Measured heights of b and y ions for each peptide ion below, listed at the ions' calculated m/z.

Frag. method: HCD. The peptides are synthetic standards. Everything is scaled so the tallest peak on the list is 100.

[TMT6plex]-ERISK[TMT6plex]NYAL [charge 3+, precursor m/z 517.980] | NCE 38
132.102 ... 100 = y1;
203.139 ... 100 = y2;
258.161 ... 100 = b2^2;
597.364 ... 100 = y8^2;
593.869 ... 50 = b6^2;
675.401 ... 50 = b7^2

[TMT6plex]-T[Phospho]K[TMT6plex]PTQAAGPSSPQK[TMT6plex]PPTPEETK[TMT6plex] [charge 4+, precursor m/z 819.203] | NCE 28
855.496 ... 100 = y11^2;
716.399 ... 97 = b14^3;
618.841 ... 92 = b7^2;
1127.615 ... 72 = y8;
647.352 ... 71 = b8^2;
564.311 ... 68 = y8^2;
1019.565 ... 64 = y15^2;
832.461 ... 60 = y5;
991.054 ... 59 = y14^2;
384.725 ... 55 = b2^2;
583.323 ... 43 = b6^2;
955.209 ... 43 = y21^3;
411.184 ... 37 = b1;
1055.083 ... 29 = y16^2;
547.804 ... 26 = b5^2;
661.038 ... 24 = y14^3;
680.046 ... 21 = y15^3;
570.666 ... 16 = y11^3;
477.323 ... 15 = y2;
742.940 ... 15 = y9^2;
899.012 ... 15 = y12^2;
1030.562 ... 14 = y7;
1253.681 ... 14 = y20^2;
1090.602 ... 13 = y17^2;
376.276 ... 12 = y1;
416.734 ... 12 = y5^2;
606.366 ... 12 = y3;
942.528 ... 11 = y13^2;
782.910 ... 10 = b11^2;
1074.095 ... 10 = b14^2;
739.394 ... 9 = b10^2;
806.969 ... 8 = y10^2;
1293.697 ... 8 = b8;
748.750 ... 7 = b15^3;
836.123 ... 7 = y20^3;
933.509 ... 7 = y6;
483.775 ... 6 = b4^2;
1236.675 ... 6 = b7;
695.878 ... 4 = b9^2

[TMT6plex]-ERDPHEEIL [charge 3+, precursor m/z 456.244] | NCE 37
561.773 ... 100 = b7^2;
497.251 ... 70 = b6^2;
432.730 ... 61 = b5^2;
630.341 ... 30 = b3;
315.674 ... 29 = b3^2;
132.102 ... 23 = y1;
245.186 ... 3 = y2;
618.315 ... 3 = b8^2;
258.161 ... 2 = b2^2;
359.213 ... 2 = b1;
364.200 ... 2 = b4^2;
515.314 ... 2 = b2;
727.394 ... 1 = b4;
864.453 ... 1 = b5

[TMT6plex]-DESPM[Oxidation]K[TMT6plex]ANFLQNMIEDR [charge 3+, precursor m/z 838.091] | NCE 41
175.119 ... 100 = y1;
345.197 ... 54 = b1;
474.240 ... 50 = b2;
290.146 ... 46 = y2;
561.272 ... 38 = b3;
777.356 ... 16 = y6;
905.415 ... 14 = y7;
1018.499 ... 11 = y8;
419.188 ... 10 = y3;
532.273 ... 10 = y4;
663.313 ... 9 = y5;
854.456 ... 9 = y12^2;
1165.567 ... 7 = y9;
1279.610 ... 7 = y10;
1350.647 ... 7 = y11;
674.353 ... 6 = b8^2;
804.429 ... 5 = b10^2;
617.331 ... 4 = b7^2;
747.887 ... 4 = b9^2

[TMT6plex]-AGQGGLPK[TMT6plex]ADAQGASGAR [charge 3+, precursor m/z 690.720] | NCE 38
677.398 ... 100 = b10^2;
717.364 ... 73 = y8;
679.373 ... 67 = y12^2;
175.119 ... 47 = y1;
713.414 ... 37 = b6;
301.207 ... 30 = b1;
600.330 ... 30 = b5;
584.366 ... 27 = b8^2;
486.287 ... 17 = b3;
885.476 ... 17 = y17^2;
358.229 ... 13 = b2;
619.885 ... 13 = b9^2;
948.521 ... 13 = b17^2;
518.268 ... 10 = y6;
712.917 ... 10 = b11^2;
776.946 ... 10 = b12^2;
792.936 ... 10 = y15^2;
303.178 ... 7 = y3;
390.210 ... 7 = y4;
543.309 ... 7 = b4;
646.327 ... 7 = y7;
805.457 ... 7 = b13^2;
832.391 ... 7 = y9;
840.975 ... 7 = b14^2;
903.428 ... 7 = y10;
913.002 ... 7 = b16^2;
461.247 ... 3 = y5;
735.915 ... 3 = y13^2;
764.426 ... 3 = y14^2;
884.491 ... 3 = b15^2

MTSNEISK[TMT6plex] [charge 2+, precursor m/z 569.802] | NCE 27
463.308 ... 100 = y2;
576.392 ... 58 = y3;
376.276 ... 22 = y1;
563.213 ... 20 = b5;
906.509 ... 15 = y6;
233.095 ... 11 = b2;
705.434 ... 11 = y4;
676.297 ... 6 = b6;
819.477 ... 6 = y5;
453.758 ... 4 = y6^2;
434.170 ... 3 = b4;
1007.557 ... 2 = y7;
410.242 ... 1 = y5^2

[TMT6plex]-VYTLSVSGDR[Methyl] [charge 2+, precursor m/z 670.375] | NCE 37
189.135 ... 100 = y1;
329.239 ... 60 = b1;
1011.511 ... 29 = y9;
593.350 ... 24 = b3;
492.302 ... 22 = b2;
793.466 ... 20 = b5;
706.434 ... 17 = b4;
848.447 ... 14 = y8;
634.315 ... 11 = y6;
1151.615 ... 10 = b9;
448.215 ... 8 = y4;
747.400 ... 8 = y7;
547.283 ... 5 = y5;
892.534 ... 5 = b6;
361.183 ... 4 = y3;
979.566 ... 3 = b7;
304.162 ... 2 = y2;
1036.588 ... 2 = b8;
274.145 ... 1 = y5^2

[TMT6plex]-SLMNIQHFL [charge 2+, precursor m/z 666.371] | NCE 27
527.289 ... 100 = b7^2;
600.823 ... 70 = b8^2;
916.512 ... 54 = b6;
416.229 ... 26 = y3;
788.454 ... 14 = b5;
675.370 ... 11 = b4;
279.170 ... 6 = y2;
561.327 ... 4 = b3;
544.288 ... 3 = y4;
1053.571 ... 3 = b7;
430.286 ... 2 = b2

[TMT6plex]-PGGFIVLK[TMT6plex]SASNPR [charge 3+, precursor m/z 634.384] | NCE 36
815.490 ... 100 = b12^2;
175.119 ... 91 = y1;
588.334 ... 85 = b4;
701.418 ... 69 = b5;
635.918 ... 67 = b8^2;
631.316 ... 65 = y6;
272.172 ... 64 = y2;
800.487 ... 51 = b6;
1101.658 ... 32 = y8;
551.333 ... 31 = y8^2;
864.016 ... 30 = b13^2;
600.867 ... 29 = y9^2;
758.469 ... 28 = b11^2;
714.953 ... 27 = b10^2;
988.574 ... 24 = y7;
441.266 ... 23 = b3;
544.284 ... 22 = y5;
657.409 ... 22 = y10^2;
494.790 ... 21 = y7^2;
759.454 ... 21 = y12^2;
473.247 ... 19 = y4;
679.434 ... 16 = b9^2;
386.215 ... 13 = y3;
1200.726 ... 13 = y9

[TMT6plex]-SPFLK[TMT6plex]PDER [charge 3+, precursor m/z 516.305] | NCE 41
304.162 ... 100 = y2;
175.119 ... 38 = y1;
317.202 ... 26 = b1;
622.376 ... 15 = b7^2;
561.323 ... 12 = b3;
674.407 ... 9 = b4;
615.856 ... 8 = y8^2;
516.241 ... 5 = y4;
873.499 ... 3 = y5;
986.583 ... 2 = y6;
567.329 ... 1 = y7^2

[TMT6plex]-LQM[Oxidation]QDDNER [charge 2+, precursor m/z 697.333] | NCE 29
418.204 ... 100 = y3;
533.231 ... 81 = y4;
976.461 ... 52 = b6;
861.434 ... 48 = b5;
175.119 ... 41 = y1;
343.254 ... 28 = b1;
1219.546 ... 23 = b8;
471.313 ... 22 = b2;
1051.411 ... 16 = y8;
618.348 ... 8 = b3;
923.352 ... 8 = y7;
746.407 ... 7 = b4;
776.317 ... 6 = y6;
1090.504 ... 6 = b7;
648.258 ... 5 = y5;
304.162 ... 2 = y2

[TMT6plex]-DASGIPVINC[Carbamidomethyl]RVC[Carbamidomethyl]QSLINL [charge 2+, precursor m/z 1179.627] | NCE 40
560.288 ... 100 = b4;
673.372 ... 54 = b5;
345.197 ... 50 = b1;
503.266 ... 27 = b3;
416.234 ... 19 = b2;
1685.883 ... 12 = y14;
869.493 ... 11 = b7;
943.974 ... 6 = b15^2;
770.425 ... 5 = b6;
706.880 ... 4 = b11^2;
982.577 ... 4 = b8;
1000.516 ... 4 = b16^2;
246.145 ... 3 = y2;
836.429 ... 2 = b13^2;
1096.620 ... 2 = b9;
1102.604 ... 2 = y9;
1262.634 ... 2 = y10;
1376.677 ... 2 = y11;
1412.752 ... 2 = b11;
1489.761 ... 2 = y12;
900.458 ... 1 = b14^2;
1057.058 ... 1 = b17^2

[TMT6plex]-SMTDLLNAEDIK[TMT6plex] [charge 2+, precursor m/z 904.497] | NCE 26
489.360 ... 100 = y2;
664.317 ... 71 = b4;
1319.635 ... 67 = b10;
1144.677 ... 50 = y8;
376.276 ... 39 = y1;
918.509 ... 32 = y6;
890.485 ... 29 = b6;
777.401 ... 24 = b5;
604.387 ... 20 = y3;
1031.593 ... 19 = y7;
1432.719 ... 17 = b11;
804.466 ... 15 = y5;
1204.608 ... 15 = b9;
1004.528 ... 14 = b7;
448.243 ... 13 = b2;
733.429 ... 12 = y4;
317.202 ... 11 = b1;
1075.566 ... 11 = b8;
549.290 ... 9 = b3;
1360.752 ... 9 = y10;
1259.704 ... 8 = y9;
1491.793 ... 8 = y11